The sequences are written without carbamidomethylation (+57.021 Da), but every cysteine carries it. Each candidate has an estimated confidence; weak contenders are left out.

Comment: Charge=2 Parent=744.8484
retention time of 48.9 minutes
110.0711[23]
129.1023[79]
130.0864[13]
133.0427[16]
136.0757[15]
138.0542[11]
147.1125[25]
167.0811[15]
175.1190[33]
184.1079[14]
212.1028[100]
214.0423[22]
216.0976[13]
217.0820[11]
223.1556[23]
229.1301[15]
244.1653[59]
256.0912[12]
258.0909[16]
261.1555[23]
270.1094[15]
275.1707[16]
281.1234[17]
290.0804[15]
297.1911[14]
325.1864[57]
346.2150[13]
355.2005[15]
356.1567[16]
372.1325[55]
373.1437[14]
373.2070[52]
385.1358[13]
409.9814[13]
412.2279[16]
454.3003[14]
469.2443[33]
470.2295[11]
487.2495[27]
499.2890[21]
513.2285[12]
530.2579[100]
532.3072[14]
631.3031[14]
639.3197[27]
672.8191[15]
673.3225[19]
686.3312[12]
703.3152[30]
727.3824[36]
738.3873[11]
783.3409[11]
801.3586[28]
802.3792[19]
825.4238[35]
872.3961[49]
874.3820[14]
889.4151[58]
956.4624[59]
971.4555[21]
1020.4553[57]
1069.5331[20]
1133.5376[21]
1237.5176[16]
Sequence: GSPNIMSVSM(ox)GHGAK, probability 99%
Modified residues: oxidation on M10; Error: -2.6 ppm; Protein: Peptidase M20 dimerisation domain-containing protein (DPMN_000796, A0A9D4RS62); Protein positions: 366-380; Precursor neutral mass: 1487.682 Da; Stretches of unproven order: G1-S2, P3-N4, S9-M10, G13-A14
Annotated peaks:
110.0711[23] H immonium
129.1023[79] y1-H2O
130.0864[13] y1-NH3
133.0427[16] ?
136.0757[15] ?
138.0542[11] ?
147.1125[25] y1
167.0811[15] ?
175.1190[33] ?
184.1079[14] ?
212.1028[100] ?
214.0423[22] ?
216.0976[13] ?
217.0820[11] ?
223.1556[23] ?
229.1301[15] ?
244.1653[59] ?
256.0912[12] ?
258.0909[16] ?
261.1555[23] ?
270.1094[15] ?
275.1707[16] y3
281.1234[17] ?
290.0804[15] ?
297.1911[14] ?
325.1864[57] internal-PNI
346.2150[13] ?
355.2005[15] ?
356.1567[16] b4
372.1325[55] ?
373.1437[14] ?
373.2070[52] ?
385.1358[13] ?
409.9814[13] ?
412.2279[16] y4
454.3003[14] ?
469.2443[33] b5
470.2295[11] ?
487.2495[27] ?
499.2890[21] ?
513.2285[12] ?
530.2579[100] ?
532.3072[14] ?
631.3031[14] ?
639.3197[27] y7-CH4SO
672.8191[15] y13(2+)
673.3225[19] y13(2+) isotope
686.3312[12] ?
703.3152[30] y7
727.3824[36] ?
738.3873[11] y8-CH4SO
783.3409[11] ?
801.3586[28] ?
802.3792[19] y8
825.4238[35] ?
872.3961[49] y9-NH3
874.3820[14] ?
889.4151[58] y9
956.4624[59] y10-CH4SO
971.4555[21] ?
1020.4553[57] b10
1069.5331[20] y11-CH4SO
1133.5376[21] y11
1237.5176[16] ?

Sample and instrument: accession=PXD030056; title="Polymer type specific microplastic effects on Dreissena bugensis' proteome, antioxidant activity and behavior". Organism(s): Dreissena rostriformis bugensis. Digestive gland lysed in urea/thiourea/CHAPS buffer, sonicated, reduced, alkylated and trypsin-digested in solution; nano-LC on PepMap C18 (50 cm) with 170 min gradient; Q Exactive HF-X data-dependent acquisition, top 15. The sample: material: digestive gland. For digestion, trypsin was used. Mass spectrometer used: Q Exactive HF-X.